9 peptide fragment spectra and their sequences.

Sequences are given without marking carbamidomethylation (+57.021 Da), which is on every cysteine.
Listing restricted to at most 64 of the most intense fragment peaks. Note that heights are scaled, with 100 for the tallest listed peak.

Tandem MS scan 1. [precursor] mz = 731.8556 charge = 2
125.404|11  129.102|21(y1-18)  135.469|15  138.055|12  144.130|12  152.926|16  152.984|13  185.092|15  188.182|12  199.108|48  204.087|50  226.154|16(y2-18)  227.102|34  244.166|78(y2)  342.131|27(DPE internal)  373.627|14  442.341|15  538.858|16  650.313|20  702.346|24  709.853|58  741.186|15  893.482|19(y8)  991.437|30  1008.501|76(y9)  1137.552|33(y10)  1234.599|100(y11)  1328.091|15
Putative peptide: IDPEDGETKYAPK 90%

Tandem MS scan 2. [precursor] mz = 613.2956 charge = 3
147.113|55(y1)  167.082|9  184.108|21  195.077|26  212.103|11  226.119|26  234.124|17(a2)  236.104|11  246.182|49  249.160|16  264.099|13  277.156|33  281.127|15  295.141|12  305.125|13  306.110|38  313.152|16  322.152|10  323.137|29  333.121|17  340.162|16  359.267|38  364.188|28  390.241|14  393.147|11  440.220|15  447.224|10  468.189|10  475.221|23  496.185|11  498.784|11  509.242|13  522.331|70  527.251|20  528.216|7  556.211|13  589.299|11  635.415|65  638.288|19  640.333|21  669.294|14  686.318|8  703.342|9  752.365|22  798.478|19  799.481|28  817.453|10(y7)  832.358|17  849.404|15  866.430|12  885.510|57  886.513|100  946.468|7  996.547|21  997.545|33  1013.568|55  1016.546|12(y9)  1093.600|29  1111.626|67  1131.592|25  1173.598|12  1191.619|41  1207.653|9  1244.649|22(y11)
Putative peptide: NFMNSPMAQADWVAKK 90%

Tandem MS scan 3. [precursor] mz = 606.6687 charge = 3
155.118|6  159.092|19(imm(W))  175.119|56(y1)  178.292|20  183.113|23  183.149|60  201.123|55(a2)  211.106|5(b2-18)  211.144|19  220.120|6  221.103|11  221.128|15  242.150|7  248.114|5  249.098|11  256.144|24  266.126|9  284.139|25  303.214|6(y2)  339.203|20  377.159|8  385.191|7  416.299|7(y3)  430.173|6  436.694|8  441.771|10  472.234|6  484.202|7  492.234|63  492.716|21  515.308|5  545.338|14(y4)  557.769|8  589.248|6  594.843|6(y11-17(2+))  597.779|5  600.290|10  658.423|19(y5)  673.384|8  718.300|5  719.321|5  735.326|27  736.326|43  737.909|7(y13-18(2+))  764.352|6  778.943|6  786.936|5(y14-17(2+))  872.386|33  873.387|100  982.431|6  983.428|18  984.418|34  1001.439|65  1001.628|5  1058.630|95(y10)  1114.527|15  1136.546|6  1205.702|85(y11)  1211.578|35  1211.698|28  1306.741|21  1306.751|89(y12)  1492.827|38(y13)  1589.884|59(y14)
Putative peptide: EVPWTFGGGTKLEIKR 99%

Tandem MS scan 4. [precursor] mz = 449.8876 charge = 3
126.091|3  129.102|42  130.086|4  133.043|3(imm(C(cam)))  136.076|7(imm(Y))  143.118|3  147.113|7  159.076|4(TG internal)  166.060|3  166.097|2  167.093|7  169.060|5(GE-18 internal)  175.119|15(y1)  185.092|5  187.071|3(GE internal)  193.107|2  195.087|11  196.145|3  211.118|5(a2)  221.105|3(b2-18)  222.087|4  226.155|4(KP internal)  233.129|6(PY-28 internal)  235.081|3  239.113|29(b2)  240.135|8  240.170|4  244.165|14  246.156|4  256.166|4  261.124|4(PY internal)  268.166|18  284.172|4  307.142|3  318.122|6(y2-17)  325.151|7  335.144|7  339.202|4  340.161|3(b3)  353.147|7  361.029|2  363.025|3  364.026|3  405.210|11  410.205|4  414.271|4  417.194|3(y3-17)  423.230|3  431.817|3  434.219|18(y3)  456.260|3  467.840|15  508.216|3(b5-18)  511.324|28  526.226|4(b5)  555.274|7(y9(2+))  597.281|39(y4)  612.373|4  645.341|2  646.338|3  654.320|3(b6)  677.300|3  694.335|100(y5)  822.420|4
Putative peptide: THTGEKPYVCR 99%

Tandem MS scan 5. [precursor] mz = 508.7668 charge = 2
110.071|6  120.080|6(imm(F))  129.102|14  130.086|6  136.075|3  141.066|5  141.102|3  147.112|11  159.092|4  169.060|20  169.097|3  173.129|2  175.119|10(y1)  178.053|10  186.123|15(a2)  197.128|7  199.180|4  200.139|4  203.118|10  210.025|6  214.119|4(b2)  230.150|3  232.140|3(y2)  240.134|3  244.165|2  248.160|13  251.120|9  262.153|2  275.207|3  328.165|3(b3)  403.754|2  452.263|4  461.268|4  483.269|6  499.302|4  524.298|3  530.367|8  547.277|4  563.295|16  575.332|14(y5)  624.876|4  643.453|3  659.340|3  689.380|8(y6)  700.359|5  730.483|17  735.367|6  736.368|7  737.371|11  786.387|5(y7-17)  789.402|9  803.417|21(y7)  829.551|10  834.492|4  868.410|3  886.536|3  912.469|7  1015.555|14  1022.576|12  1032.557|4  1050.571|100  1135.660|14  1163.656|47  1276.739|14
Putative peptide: NVNNPVFGR 90%

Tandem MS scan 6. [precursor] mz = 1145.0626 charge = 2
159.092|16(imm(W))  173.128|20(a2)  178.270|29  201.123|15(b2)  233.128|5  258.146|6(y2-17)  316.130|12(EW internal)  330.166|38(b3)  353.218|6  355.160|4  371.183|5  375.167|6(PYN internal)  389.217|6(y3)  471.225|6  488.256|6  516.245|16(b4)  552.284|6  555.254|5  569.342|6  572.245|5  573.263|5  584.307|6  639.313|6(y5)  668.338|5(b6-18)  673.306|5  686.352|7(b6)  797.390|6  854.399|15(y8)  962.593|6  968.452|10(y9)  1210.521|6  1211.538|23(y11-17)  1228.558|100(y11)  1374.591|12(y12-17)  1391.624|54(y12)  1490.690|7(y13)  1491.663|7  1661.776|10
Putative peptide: SLEWIGLVYPYNGGTSYNQK 98%

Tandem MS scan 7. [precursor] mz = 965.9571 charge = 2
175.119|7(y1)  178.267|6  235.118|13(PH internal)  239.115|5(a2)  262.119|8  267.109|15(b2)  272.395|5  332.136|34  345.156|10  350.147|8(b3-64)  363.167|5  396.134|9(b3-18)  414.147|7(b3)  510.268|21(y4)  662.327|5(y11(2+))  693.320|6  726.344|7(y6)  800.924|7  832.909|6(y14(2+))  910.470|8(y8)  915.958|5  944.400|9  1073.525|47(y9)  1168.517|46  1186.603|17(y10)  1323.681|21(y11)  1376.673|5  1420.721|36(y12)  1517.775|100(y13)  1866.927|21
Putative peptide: HEM[Oxidation]PPHIYAITDTAYR 99%

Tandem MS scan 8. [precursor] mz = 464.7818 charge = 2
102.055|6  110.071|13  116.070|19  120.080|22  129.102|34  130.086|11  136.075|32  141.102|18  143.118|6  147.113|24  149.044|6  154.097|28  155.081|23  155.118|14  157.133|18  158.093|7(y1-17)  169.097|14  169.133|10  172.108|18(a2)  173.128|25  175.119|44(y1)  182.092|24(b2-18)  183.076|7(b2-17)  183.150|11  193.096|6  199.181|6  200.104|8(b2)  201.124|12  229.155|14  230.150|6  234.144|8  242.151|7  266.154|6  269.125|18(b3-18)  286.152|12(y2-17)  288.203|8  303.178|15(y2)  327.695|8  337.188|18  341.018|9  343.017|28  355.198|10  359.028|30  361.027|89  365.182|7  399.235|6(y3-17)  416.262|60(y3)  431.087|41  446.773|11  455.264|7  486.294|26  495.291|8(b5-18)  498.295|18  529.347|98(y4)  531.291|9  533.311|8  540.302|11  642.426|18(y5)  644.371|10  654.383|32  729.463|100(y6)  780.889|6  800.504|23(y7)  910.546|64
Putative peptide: QASIIIQR 99%

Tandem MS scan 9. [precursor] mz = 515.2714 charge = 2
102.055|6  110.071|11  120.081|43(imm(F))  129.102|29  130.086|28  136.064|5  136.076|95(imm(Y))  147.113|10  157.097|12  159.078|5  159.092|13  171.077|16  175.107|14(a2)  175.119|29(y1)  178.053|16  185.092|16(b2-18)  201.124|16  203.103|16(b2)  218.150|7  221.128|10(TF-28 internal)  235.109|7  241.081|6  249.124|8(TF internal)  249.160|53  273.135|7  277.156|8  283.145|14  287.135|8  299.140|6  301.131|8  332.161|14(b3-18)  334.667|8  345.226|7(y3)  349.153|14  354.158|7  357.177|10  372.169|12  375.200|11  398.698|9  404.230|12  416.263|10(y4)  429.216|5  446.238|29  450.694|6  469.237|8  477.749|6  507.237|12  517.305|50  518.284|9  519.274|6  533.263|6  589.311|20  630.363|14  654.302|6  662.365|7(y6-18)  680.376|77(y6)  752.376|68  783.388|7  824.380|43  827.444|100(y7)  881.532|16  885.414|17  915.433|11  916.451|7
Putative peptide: TTFYTALGR 99%

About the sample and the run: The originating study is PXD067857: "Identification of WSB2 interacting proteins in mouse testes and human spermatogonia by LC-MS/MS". Species in the dataset: Homo sapiens and Mus musculus. Experimental condition: material: testis lysate; treatment: control IgG pull-down. Digestion enzyme: trypsin. Data were collected on Orbitrap Fusion Lumos. The software merged each recognised isotope cluster into one peak at charge 1.